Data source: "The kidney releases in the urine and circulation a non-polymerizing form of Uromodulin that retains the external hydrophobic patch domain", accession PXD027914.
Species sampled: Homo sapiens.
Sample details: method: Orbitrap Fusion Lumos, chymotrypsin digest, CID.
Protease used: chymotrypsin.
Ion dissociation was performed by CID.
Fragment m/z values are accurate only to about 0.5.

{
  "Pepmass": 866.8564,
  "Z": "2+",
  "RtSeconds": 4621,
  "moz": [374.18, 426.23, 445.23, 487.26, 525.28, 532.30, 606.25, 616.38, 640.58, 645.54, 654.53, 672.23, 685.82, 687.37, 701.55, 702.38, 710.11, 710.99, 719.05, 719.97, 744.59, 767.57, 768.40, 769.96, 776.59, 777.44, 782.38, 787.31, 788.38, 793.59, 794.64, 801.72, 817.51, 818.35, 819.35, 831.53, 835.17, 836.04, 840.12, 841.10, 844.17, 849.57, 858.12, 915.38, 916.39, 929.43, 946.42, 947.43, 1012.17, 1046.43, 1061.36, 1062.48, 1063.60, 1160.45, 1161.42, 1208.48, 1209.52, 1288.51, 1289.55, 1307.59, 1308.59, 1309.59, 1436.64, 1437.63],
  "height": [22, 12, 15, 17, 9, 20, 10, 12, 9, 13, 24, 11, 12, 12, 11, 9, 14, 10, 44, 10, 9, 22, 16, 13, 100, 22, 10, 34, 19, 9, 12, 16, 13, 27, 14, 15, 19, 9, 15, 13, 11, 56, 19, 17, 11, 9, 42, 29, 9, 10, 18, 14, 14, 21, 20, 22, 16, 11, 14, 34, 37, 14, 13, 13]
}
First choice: DSELKNMQDM[+15.9949]VEDY
Match confidence: very high, 99%
Not ruled out: none
Modifications: oxidation on M10
Chemical formula: C70H109N17O30S2
Calculated mass: 1731.6968 Da
Precursor mass error: +0.9 ppm
Intensity explained: 53%
Protein match: Keratin, type II cytoskeletal 1 (KRT1, P04264)
Location: 253-266
Species: Homo sapiens
Peak assignments: [(426.23, "y3"), (445.23, "b4"), (525.28, "y4"), (672.23, "y5"), (687.37, "b6"), (701.55, "y11++"), (719.05, "b12++"), (776.59, "b13++"), (787.31, "y6"), (788.38, "y6 M+1"), (818.35, "b7"), (819.35, "b7 M+1"), (858.12, "precursor-H2O++"), (915.38, "y7"), (916.39, "y7 M+1"), (929.43, "b8-NH3"), (946.42, "b8"), (947.43, "b8 M+1"), (1046.43, "y8"), (1061.36, "b9"), (1062.48, "b9 M+1"), (1160.45, "y9"), (1208.48, "b10"), (1209.52, "b10 M+1"), (1288.51, "y10"), (1289.55, "b11-H2O"), (1307.59, "b11"), (1436.64, "b12"), (1437.63, "b12 M+1")]